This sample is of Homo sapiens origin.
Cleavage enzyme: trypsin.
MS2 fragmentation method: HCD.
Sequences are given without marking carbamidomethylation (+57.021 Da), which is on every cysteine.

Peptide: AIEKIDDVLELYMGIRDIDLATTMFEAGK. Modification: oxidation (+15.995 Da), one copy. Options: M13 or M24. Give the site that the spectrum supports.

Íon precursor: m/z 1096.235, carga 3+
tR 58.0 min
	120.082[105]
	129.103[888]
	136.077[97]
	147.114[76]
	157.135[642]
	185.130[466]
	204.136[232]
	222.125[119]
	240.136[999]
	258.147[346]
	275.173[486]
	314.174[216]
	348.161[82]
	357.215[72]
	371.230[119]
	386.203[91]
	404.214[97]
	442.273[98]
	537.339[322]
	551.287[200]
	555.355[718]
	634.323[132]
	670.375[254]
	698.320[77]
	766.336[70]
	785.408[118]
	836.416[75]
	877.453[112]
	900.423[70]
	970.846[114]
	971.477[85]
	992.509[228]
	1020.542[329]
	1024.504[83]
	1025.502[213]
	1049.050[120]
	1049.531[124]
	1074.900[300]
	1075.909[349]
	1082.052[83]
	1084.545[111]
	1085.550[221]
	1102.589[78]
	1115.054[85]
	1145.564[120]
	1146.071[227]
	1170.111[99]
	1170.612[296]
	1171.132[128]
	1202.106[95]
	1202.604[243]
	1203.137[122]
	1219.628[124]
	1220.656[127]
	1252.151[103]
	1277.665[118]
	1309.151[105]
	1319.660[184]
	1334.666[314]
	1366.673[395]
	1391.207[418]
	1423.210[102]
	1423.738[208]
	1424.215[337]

Modified at M24: AIEKIDDVLELYMGIRDIDLATTM[Oxidation]FEAGK. M24, not M13, is consistent with y6 at 698.320, y16²⁺ at 877.453 and y10 at 1084.545.

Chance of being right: 99%
Ion assignments: 147.114 (y1); 204.136 (y2); 275.173 (y3); 404.214 (y4); 551.287 (y5); 698.320 (y6); 900.423 (y8); 1084.545 (y10); 877.453 (y16²⁺); 1024.504 (y18²⁺); 1145.564 (y20²⁺); 1202.106 (y21²⁺); 1309.151 (y23²⁺); 1366.673 (y24²⁺); 1423.210 (y25²⁺); 185.130 (b2); 314.174 (b3); 442.273 (b4); 555.355 (b5); 670.375 (b6); 785.408 (b7); 129.103 (y1-H2O); 258.147 (y3-NH3); 386.203 (y4-H2O); 634.323 (y6-CH4SO); 836.416 (y8-CH4SO); 1020.542 (y10-CH4SO); 1170.111 (y21-CH4SO²⁺); 1334.666 (y24-CH4SO²⁺); 1391.207 (y25-CH4SO²⁺); 537.339 (b5-H2O); 157.135 (a2); 1074.900 (p-CH4SO³⁺); 357.215 (int KID); 371.230 (int IEK); 120.082 (imm(F)); 136.077 (imm(Y)); 1146.071 (y20²⁺ 13C); 1202.604 (y21²⁺ 13C)